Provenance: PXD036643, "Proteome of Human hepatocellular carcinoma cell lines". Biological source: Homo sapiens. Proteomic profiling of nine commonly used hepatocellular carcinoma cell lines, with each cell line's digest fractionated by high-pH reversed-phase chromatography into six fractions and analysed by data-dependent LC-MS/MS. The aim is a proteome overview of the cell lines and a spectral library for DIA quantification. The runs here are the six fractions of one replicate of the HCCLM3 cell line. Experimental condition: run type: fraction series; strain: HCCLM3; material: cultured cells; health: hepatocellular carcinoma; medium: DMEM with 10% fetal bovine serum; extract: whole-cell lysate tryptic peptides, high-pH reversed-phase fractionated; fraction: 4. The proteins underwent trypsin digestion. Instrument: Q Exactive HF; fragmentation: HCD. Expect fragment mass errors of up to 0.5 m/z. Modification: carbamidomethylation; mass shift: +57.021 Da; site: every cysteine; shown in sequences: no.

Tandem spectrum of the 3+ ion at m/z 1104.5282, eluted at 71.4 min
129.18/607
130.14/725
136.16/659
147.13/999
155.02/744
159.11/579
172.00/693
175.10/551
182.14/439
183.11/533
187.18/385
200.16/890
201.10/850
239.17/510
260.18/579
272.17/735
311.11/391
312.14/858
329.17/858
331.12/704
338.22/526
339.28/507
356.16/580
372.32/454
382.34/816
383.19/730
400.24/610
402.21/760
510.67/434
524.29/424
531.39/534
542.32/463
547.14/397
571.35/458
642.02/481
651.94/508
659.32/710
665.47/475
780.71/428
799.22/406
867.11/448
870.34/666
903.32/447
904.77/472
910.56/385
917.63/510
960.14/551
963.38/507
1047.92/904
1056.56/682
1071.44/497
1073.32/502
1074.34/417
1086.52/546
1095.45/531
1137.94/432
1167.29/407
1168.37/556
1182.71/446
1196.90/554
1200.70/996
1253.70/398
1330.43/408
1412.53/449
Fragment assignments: none
Putative peptide: unknown